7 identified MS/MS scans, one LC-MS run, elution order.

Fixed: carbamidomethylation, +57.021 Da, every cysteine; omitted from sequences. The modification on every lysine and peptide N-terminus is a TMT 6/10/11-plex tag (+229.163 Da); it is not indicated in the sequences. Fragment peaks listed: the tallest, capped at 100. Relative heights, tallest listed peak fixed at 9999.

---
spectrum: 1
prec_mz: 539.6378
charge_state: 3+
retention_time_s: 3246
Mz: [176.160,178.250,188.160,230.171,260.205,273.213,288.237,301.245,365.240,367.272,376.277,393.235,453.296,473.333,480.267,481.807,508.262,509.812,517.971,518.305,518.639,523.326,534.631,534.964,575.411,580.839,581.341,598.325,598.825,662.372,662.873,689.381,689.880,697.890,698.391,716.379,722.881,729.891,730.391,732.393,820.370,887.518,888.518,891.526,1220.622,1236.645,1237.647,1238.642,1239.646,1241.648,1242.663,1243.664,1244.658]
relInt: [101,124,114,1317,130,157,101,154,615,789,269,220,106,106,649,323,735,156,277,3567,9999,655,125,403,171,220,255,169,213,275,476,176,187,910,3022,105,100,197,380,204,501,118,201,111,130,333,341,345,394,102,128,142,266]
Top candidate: YDM(ox)GGDKK
Chance of being right: 90%
Monoisotopic mass: 1615.8848 Da | Mass error: +4.2 ppm | Protein match: IMP dehydrogenase (Dhaf_3214, B8G1I1) | Residues: 419-426 | Protein's organism: Desulfitobacterium hafniense
Assigned peaks:
cleaved tag: 230.171
a1: 365.240
y2^2+: 367.272
y1: 376.277
b1: 393.235
y4^2+: 453.296
a2: 480.267
y5^2+: 481.807
b2: 508.262
prec-CH4SO^3+: 518.305
b6-CH4SO: 820.370

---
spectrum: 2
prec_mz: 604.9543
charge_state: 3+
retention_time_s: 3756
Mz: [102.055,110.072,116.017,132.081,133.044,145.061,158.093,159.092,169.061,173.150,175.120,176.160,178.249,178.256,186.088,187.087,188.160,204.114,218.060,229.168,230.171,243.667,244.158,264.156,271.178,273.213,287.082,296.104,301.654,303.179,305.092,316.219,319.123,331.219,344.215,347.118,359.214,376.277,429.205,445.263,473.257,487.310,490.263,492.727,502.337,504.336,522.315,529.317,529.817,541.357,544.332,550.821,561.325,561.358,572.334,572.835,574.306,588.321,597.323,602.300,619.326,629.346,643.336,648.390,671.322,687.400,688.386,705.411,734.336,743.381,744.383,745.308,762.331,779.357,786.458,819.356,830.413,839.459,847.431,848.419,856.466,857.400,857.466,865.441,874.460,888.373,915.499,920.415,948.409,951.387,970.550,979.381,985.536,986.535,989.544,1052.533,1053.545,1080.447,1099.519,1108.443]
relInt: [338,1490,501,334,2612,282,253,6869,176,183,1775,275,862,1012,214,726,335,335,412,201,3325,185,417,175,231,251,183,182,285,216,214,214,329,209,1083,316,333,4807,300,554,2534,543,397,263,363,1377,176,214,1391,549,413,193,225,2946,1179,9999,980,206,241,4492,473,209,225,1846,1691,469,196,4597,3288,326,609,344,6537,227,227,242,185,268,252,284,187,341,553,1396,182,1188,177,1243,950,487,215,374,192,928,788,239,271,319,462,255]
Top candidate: NEECWCGSGQK
Chance of being right: 99%
Monoisotopic mass: 1811.8336 Da | Mass error: +4.1 ppm | Protein match: Methionine aminopeptidase (map, B8FQ36) | Residues: 8-18 | Protein's organism: Desulfitobacterium hafniense
Assigned peaks:
immonium E: 102.055
immonium C(cam): 133.044
int(GS): 145.061
int(GQ-CO): 158.093
immonium W: 159.092
int(GQ): 186.088
int(CG): 218.060
cleaved tag: 230.171
y2-NH3^2+: 244.158
int(CGS-H2O): 287.082
int(CGS): 305.092
a1: 316.219
int(CW-CO): 319.123
b1: 344.215
int(CW): 347.118
y1: 376.277
a2: 445.263
b2: 473.257
y2-NH3: 487.310
y2: 504.336
y3-NH3: 544.332
y3: 561.358
a3: 574.306
b3: 602.300
y4: 648.390
y5-H2O: 687.400
y5-NH3: 688.386
y5: 705.411
a4: 734.336
b4-NH3: 745.308
b4: 762.331
y6-H2O: 847.431
y6-NH3: 848.419
y6: 865.441
a5: 920.415
b5: 948.409
a6: 1080.447
b6: 1108.443

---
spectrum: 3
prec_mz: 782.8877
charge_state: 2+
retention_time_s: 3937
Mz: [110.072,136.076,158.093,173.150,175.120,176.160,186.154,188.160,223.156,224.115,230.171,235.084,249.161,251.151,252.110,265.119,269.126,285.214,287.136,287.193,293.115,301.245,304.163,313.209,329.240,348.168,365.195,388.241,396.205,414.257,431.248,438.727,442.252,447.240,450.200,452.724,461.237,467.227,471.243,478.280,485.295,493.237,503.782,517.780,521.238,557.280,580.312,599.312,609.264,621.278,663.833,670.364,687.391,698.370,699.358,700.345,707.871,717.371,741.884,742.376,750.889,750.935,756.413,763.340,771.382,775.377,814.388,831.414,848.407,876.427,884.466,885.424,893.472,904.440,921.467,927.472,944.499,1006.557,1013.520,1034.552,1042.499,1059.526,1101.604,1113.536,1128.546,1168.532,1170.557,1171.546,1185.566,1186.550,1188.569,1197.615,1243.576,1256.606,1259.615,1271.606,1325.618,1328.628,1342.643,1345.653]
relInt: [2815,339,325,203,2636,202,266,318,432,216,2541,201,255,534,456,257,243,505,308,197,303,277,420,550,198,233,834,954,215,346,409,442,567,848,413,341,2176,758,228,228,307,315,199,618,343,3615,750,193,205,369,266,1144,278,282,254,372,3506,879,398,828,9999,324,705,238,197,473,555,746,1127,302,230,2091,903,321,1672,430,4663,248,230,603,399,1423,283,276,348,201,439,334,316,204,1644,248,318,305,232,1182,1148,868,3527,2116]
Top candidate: M(ox)EDLNHLYER
Chance of being right: 99%
Monoisotopic mass: 1563.7554 Da | Mass error: +3.5 ppm | Protein match: LUD domain-containing protein (Dhaf_3084, B8G046) | Residues: 1-10 | Protein's organism: Desulfitobacterium hafniense
Assigned peaks:
immonium H: 110.072
immonium Y: 136.076
y1-NH3: 158.093
y1: 175.120
cleaved tag: 230.171
y2-NH3: 287.136
y2: 304.163
int(LNH): 365.195
b2-CH4SO: 442.252
y3-NH3: 450.200
y3: 467.227
int(LNHL): 478.280
b6^2+: 493.237
b3-CH4SO: 557.280
y4: 580.312
b3: 621.278
b4-CH4SO: 670.364
y5-H2O: 699.358
y5-NH3: 700.345
y5: 717.371
prec-CH4SO^2+: 750.889
y6-NH3: 814.388
y6: 831.414
b5: 848.407
b6-CH4SO: 921.467
y7-NH3: 927.472
y7: 944.499
b7-CH4SO: 1034.552
y8-NH3: 1042.499
y8: 1059.526
y9-H2O: 1170.557
y9-NH3: 1171.546
y9: 1188.569
b8-CH4SO: 1197.615

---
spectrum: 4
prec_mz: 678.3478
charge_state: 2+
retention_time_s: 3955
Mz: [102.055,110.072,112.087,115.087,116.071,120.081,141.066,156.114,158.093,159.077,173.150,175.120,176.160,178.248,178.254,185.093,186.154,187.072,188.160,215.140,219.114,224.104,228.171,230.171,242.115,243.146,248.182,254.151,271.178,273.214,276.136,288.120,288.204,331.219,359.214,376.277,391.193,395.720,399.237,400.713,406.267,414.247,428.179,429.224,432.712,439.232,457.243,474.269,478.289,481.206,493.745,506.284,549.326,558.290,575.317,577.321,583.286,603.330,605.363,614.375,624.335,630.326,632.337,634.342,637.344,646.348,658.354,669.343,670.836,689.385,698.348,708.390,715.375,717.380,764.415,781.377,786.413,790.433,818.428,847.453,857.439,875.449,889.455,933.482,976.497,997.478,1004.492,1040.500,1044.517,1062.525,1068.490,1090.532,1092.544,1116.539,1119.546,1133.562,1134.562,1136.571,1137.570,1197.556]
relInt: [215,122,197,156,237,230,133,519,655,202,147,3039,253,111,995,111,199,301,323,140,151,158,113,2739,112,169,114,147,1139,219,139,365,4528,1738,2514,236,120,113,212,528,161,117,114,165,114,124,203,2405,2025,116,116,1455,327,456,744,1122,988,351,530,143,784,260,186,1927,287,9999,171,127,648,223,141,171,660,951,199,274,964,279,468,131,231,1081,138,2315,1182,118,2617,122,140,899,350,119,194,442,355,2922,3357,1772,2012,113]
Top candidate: EFAGM(ox)TGEIR
Chance of being right: 99%
Monoisotopic mass: 1354.6754 Da | Mass error: +4.2 ppm | Protein match: ABC transporter related (Dhaf_2849, B8FXF3) | Residues: 396-405 | Protein's organism: Desulfitobacterium hafniense
Assigned peaks:
immonium E: 102.055
immonium R-NH3: 112.087
immonium F: 120.081
y1-NH3: 158.093
y1: 175.120
cleaved tag: 230.171
y2-NH3: 271.178
int(FAG): 276.136
int(TGE): 288.120
y2: 288.204
a1: 331.219
b1: 359.214
y3-H2O: 399.237
y4-NH3: 457.243
y4: 474.269
a2: 478.289
b2: 506.284
a3: 549.326
y5-NH3: 558.290
y5: 575.317
b3: 577.321
b4: 634.342
prec-CH4SO^2+: 646.348
y6-CH4SO: 658.354
prec-H2O^2+: 669.343
y7-CH4SO: 715.375
b5-CH4SO: 717.380
b5: 781.377
y8-CH4SO: 786.413
b6-CH4SO: 818.428
b7-CH4SO: 875.449
y9-CH4SO: 933.482
y9: 997.478
b8-CH4SO: 1004.492
a8: 1040.500
b8: 1068.490

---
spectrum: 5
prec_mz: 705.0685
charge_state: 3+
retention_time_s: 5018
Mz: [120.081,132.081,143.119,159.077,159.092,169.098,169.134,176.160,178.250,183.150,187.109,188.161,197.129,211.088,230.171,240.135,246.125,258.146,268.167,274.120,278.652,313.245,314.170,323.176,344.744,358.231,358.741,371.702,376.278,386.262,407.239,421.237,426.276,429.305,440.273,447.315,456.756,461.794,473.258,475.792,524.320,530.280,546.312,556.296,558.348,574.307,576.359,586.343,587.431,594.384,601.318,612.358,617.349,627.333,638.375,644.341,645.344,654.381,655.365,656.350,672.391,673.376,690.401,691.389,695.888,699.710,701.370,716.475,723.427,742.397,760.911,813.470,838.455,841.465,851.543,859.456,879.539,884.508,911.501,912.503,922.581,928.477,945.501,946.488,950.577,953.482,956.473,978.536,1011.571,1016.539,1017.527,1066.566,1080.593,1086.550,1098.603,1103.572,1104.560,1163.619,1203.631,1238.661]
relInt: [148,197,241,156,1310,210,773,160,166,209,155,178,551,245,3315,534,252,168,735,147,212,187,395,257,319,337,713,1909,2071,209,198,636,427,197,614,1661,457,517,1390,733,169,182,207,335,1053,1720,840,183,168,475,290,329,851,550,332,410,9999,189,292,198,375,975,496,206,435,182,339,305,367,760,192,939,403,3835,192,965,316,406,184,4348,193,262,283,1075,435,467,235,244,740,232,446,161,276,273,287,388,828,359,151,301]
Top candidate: KEYAPLDDEFAK
Chance of being right: 99%
Monoisotopic mass: 2112.1712 Da | Mass error: +5.9 ppm | Protein match: Trigger factor 1 (tig1, Q24SJ8) | Residues: 245-256 | Protein's organism: Desulfitobacterium hafniense
Assigned peaks:
immonium F: 120.081
cleaved tag: 230.171
b2^2+: 358.741
y1: 376.278
y2-H2O: 429.305
b3^2+: 440.273
y2: 447.315
b4^2+: 475.792
b5^2+: 524.320
b1: 587.431
y3: 594.384
b7^2+: 638.375
b8^2+: 695.888
b2: 716.475
y4: 723.427
y5: 838.455
a3: 851.543
b3: 879.539
a4: 922.581
b4: 950.577
y6: 953.482
y7: 1066.566
y8: 1163.619

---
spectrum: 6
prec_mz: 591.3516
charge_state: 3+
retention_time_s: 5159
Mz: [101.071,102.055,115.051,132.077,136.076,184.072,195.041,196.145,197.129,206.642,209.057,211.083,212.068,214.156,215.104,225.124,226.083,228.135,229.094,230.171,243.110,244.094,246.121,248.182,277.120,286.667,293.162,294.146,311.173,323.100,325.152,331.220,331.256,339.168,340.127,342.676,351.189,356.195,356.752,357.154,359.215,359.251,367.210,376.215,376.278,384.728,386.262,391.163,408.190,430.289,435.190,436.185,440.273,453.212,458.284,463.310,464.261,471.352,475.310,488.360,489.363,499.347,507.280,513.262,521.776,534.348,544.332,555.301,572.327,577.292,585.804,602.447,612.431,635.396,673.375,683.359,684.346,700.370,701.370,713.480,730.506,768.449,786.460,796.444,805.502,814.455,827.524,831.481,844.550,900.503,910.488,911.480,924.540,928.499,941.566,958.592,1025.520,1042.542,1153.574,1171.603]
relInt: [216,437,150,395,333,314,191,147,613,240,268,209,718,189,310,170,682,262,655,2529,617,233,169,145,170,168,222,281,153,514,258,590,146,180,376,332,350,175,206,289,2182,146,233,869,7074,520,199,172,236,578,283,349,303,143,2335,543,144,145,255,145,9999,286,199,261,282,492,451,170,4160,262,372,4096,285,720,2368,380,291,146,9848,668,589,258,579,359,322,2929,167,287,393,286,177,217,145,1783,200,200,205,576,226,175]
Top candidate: EVNELNNQLLK
Chance of being right: 99%
Monoisotopic mass: 1771.0245 Da | Mass error: +4.8 ppm | Protein match: FlgN family protein (Dhaf_4196, B8FTW1) | Residues: 107-117 | Protein's organism: Desulfitobacterium hafniense
Assigned peaks:
immonium Q: 101.071
immonium E: 102.055
int(NE-H2O): 226.083
int(LN): 228.135
int(NN): 229.094
cleaved tag: 230.171
int(NQ): 243.110
int(NE): 244.094
a1: 331.220
int(NQL): 356.195
int(NNQ): 357.154
b1: 359.215
y1-NH3: 359.251
y1: 376.278
a2: 430.289
b2-H2O: 440.273
b2: 458.284
y2-H2O: 471.352
y2: 489.363
a3: 544.332
b3-NH3: 555.301
b3: 572.327
y3: 602.447
a4: 673.375
b4-H2O: 683.359
b4-NH3: 684.346
b4: 701.370
y4-NH3: 713.480
y4: 730.506
a5: 786.460
b5-H2O: 796.444
b5: 814.455
y5-NH3: 827.524
y5: 844.550
a6: 900.503
b6-H2O: 910.488
b6-NH3: 911.480
b6: 928.499
y6-NH3: 941.566
y6: 958.592
b7-NH3: 1025.520
b7: 1042.542
b8-NH3: 1153.574

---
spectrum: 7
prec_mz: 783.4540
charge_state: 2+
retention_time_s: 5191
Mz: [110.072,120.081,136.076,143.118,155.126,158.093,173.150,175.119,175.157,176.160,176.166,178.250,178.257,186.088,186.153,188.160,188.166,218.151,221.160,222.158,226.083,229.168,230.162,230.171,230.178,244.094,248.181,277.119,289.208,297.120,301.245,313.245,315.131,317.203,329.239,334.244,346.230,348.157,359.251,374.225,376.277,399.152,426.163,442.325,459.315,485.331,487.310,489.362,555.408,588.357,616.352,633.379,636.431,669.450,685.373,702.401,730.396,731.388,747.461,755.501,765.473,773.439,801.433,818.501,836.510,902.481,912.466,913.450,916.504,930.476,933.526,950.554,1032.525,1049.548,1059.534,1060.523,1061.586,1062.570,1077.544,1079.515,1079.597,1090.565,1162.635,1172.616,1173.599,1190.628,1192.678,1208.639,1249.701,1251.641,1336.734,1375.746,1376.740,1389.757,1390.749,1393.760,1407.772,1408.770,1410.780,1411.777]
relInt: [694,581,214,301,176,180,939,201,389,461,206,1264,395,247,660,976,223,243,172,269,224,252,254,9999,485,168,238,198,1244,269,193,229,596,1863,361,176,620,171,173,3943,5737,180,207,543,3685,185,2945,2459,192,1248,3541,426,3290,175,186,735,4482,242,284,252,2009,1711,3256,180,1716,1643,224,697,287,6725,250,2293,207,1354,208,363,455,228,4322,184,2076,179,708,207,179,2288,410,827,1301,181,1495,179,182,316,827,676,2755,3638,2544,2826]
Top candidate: SGIENAEFLK
Chance of being right: 99%
Monoisotopic mass: 1564.8867 Da | Mass error: +4.3 ppm | Protein match: Arsenite methyltransferase (Dhaf_1201, B8G144) | Residues: 124-133 | Protein's organism: Desulfitobacterium hafniense
Assigned peaks:
immonium F: 120.081
int(NA-CO): 158.093
int(NA): 186.088
int(EN-H2O): 226.083
cleaved tag: 230.171
int(EN): 244.094
int(EF): 277.119
a1: 289.208
int(ENA-H2O): 297.120
int(ENA): 315.131
b1: 317.203
a2: 346.230
int(AEF): 348.157
y1-NH3: 359.251
b2: 374.225
y1: 376.277
a3: 459.315
b3: 487.310
y2: 489.362
a4: 588.357
b4: 616.352
y3: 636.431
a5: 702.401
b5: 730.396
y4-H2O: 747.461
y4: 765.473
a6: 773.439
b6: 801.433
y5-H2O: 818.501
y5: 836.510
a7: 902.481
b7-H2O: 912.466
b7-NH3: 913.450
b7: 930.476
y6-NH3: 933.526
y6: 950.554
a8: 1049.548
b8-H2O: 1059.534
b8-NH3: 1060.523
y7-H2O: 1061.586
y7-NH3: 1062.570
b8: 1077.544
y7: 1079.597
a9: 1162.635
b9-H2O: 1172.616
b9-NH3: 1173.599
b9: 1190.628
y8: 1192.678
y9: 1249.701

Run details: Sample species: Desulfitobacterium hafniense DCB-2. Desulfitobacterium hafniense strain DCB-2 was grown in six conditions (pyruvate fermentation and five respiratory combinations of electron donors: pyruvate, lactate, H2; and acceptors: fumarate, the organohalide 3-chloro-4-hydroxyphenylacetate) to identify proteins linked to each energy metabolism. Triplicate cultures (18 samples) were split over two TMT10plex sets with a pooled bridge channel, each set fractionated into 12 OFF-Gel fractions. Protease used: trypsin. Measured on Orbitrap Fusion Lumos (HCD).